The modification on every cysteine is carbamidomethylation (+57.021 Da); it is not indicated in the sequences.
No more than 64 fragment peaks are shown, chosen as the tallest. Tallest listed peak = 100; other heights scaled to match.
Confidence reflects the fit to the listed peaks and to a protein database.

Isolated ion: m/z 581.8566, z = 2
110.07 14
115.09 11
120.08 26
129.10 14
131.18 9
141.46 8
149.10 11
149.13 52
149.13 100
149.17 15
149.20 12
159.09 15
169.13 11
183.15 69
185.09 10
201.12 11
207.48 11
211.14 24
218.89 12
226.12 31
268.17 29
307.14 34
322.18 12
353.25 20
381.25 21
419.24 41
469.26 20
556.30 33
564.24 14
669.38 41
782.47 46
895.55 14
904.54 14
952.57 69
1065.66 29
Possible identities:
- PLGLLLHPFR (0.99)
Theoretical neutral mass: 1161.7022 Da | Error: -3.1 ppm | Bonds covered: 8 of 9 | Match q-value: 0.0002 | Protein match: Protein transport protein Sec24B (SEC24B, O95487) | Residues: 580-589 | Species: Homo sapiens | Stretches of unproven order: F9-R10
Peak assignments: 322.18 y2 +FR, 419.24 y3 +P, 556.30 y4 +H, 669.38 y5 +L, 782.47 y6 +L, 895.55 y7 +L, 952.57 y8 +G, 1065.66 y9 +L, 211.14 b2 +PL, 268.17 b3 +G, 381.25 b4 +L, 183.15 a2, 353.25 a4, 110.07 H immonium, 120.08 F immonium

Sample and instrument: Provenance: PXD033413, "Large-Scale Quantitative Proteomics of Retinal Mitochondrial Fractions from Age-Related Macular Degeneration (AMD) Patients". Sample species: Homo sapiens. Recorded for this sample: material: retinal pigment epithelium, organelle-enriched fraction; clinical group: early AMD (Minnesota Grading System stage 2). Enzymatic digestion was performed using trypsin. Instrument of acquisition: Orbitrap Fusion Lumos.